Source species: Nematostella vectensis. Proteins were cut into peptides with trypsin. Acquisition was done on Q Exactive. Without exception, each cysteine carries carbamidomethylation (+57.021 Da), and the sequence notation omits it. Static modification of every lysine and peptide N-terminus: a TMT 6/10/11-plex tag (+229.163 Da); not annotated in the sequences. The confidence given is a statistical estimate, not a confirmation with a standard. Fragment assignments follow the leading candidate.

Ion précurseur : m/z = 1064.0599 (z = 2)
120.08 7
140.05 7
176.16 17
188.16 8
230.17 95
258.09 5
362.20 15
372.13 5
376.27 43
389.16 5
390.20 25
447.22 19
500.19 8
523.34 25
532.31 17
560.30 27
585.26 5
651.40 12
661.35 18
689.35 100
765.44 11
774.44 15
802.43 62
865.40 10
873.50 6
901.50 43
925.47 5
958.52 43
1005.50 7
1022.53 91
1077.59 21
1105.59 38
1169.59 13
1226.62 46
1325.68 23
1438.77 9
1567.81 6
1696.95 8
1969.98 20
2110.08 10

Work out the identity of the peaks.
120.08 -> immonium F; 230.17 -> whole tag; 258.09 -> internal PC; 362.20 -> a1; 372.13 -> internal PCN; 376.27 -> y1; 390.20 -> b1; 447.22 -> b2; 500.19 -> internal PCNQ; 523.34 -> y2; 532.31 -> a3; 560.30 -> b3; 651.40 -> y3; 661.35 -> a4; 689.35 -> b4; 765.44 -> y4; 774.44 -> a5; 802.43 -> b5; 873.50 -> a6; 901.50 -> b6; 925.47 -> y5; 958.52 -> b7; 1005.50 -> y6-NH3; 1022.53 -> y6; 1077.59 -> a8; 1105.59 -> b8; 1169.59 -> y7; 1226.62 -> y8; 1325.68 -> y9; 1438.77 -> y10; 1567.81 -> y11

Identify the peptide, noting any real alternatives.
1. CGLEIVGFPCNQFK [99%]

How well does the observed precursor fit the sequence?
Using the theoretical m/z of 1064.0602, one obtains an error of -0.3 ppm.

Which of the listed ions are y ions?
y1, y2, y3, y4, y5, y6, y7, y8, y9, y10 and y11.